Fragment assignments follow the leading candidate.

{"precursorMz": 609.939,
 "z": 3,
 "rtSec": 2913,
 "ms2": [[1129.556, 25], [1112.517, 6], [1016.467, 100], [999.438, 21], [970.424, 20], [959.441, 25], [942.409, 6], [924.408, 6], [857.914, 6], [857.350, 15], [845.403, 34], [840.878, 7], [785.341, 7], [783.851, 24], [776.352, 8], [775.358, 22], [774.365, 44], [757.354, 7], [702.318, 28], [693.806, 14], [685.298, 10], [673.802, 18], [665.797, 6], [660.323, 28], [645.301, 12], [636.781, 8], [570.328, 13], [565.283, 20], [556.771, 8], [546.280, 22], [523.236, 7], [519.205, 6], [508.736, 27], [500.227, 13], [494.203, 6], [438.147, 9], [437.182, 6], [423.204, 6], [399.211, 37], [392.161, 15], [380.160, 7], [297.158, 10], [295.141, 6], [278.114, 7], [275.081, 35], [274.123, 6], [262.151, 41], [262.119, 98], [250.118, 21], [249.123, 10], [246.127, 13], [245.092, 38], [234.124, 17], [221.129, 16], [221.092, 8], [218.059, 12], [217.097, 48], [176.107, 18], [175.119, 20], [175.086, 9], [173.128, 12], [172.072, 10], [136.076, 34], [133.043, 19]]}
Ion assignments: imm(C(cam)) 133.043; imm(Y) 136.076; internal GN 172.072; y1 175.119; internal GC[Carbamidomethyl] 218.059; internal YG 221.092; a2 234.124; b2-17 245.092; internal C[Carbamidomethyl]L-28 246.127; internal NY-28 250.118; b2 262.119; y2 262.151; internal C[Carbamidomethyl]L 274.123; internal GGC[Carbamidomethyl] 275.081; internal NY 278.114; internal NYGG 392.161; y3 399.211; y7^2 423.204; internal YGGC[Carbamidomethyl] 438.147; y9-17^2 500.227; y9^2 508.736; y4 546.280; y10-17^2 556.771; y10^2 565.283; y11-17^2 636.781; y11^2 645.301; y5 660.323; y12^2 673.802; y13-17^2 693.806; y13^2 702.318; y6 774.365; y14^2 783.851; y15^2 840.878; y7 845.403; y8-17 942.409; y8 959.441; y9-17 999.438; y9 1016.467; y10-17 1112.517; y10 1129.556
Candidate: FNYGGC[Carbamidomethyl]LGNANNFHSR [99%]
Elemental formula: C78H110N26O24S | Monoisotopic mass: 1826.7907 Da | Matched intensity: 77% | Cleavages seen: 15 of 15 | From protein: Tissue factor pathway inhibitor 2 (Tfpi2, O35536) | Residues: 64-79 | Observed mass: 1826.795 Da | Order not fixed by the main ion series: none

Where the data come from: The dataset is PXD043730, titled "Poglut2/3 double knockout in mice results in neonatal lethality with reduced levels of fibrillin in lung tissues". Sample organism: Mus musculus. Peptides were generated by digestion with trypsin. Fragmentation was carried out by HCD, with Q Exactive as the instrument.